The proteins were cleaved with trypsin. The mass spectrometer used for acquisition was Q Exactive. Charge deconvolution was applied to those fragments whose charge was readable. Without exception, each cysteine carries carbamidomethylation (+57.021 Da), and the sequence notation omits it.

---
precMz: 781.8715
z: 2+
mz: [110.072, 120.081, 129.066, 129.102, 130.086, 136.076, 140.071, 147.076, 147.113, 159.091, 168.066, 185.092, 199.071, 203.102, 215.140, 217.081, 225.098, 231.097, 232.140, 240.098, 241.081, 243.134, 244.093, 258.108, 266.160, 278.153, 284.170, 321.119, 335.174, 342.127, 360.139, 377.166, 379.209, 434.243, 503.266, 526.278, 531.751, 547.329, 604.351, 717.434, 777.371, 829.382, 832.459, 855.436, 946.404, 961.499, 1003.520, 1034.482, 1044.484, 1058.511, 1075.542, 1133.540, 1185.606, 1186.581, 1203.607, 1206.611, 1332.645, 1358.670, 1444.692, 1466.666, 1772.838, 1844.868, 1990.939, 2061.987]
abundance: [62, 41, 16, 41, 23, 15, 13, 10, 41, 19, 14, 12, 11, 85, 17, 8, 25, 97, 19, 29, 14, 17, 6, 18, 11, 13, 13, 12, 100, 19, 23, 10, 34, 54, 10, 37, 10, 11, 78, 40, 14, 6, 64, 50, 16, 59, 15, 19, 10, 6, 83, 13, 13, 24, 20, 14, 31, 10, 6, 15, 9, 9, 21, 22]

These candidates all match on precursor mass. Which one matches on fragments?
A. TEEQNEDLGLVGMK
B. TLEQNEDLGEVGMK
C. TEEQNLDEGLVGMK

Chosen: A (TEEQNEDLGLVGMK). Counting the matched b and y ions gives 14 for A, 5 for B and 12 for C.

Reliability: very strong, 99%
What each peak is:
335.174,y3
231.097,b2
203.102,a2
1075.542,y10
604.351,y6
832.459,y8
961.499,y9
434.243,y4
147.113,y1
129.102,y1-H2O
717.434,y7
1332.645,y12
240.098,internal EQ-H2O
1186.581,y11-NH3
360.139,b3
130.086,y1-NH3
1203.607,y11
342.127,b3-H2O
258.108,internal EQ
278.153,y2
1185.606,y11-H2O
547.329,y5
244.093,internal NE
1058.511,y10-NH3